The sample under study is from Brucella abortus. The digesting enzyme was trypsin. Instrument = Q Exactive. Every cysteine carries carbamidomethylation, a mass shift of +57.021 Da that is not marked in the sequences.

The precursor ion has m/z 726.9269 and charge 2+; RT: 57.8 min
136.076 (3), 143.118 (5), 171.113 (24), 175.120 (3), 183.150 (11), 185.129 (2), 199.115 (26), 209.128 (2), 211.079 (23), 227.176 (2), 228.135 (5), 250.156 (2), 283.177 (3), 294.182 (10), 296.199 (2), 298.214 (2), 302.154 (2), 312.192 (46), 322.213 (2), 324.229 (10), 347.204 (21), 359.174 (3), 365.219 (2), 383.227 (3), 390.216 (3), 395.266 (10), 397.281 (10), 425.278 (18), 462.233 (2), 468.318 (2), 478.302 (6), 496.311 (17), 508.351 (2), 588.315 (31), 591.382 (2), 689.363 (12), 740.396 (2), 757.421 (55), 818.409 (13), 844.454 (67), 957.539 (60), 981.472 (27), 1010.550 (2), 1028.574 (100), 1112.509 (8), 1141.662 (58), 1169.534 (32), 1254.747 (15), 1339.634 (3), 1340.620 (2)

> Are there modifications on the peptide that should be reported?
No reportable modification.

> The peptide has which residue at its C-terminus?
It is arginine (R).

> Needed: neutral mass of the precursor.
1451.839 Da, calculated as (m/z − 1.00728) × 2.

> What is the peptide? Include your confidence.
#1 TPIIALSPVVDTAR (near certain)

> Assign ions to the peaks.
175.120 (y1+) | 347.204 (y3+) | 462.233 (y4+) | 757.421 (y7+) | 844.454 (y8+) | 957.539 (y9+) | 1028.574 (y10+) | 1141.662 (y11+) | 1254.747 (y12+) | 312.192 (b3+) | 425.278 (b4+) | 496.311 (b5+) | 740.396 (y7-NH3+) | 294.182 (b3-H2O+) | 478.302 (b5-H2O+) | 591.382 (b6-H2O+) | 171.113 (a2+) | 397.281 (a4+) | 468.318 (a5+) | 185.129 (internal IA) | 227.176 (internal II) | 296.199 (internal PVV) | 298.214 (internal IIA) | 324.229 (internal PII) | 383.227 (internal SPVV) | 395.266 (internal PIIA) | 508.351 (internal PIIAL)
Likely interfering peptide: LGIGMYETPTGWK (2+, m/z 726.87): 390.216 (y3+) | 588.315 (y5+) | 689.363 (y6+) | 818.409 (y7+) | 981.472 (y8+) | 1112.509 (y9+) | 1169.534 (y10+) | 1339.634 (y12+)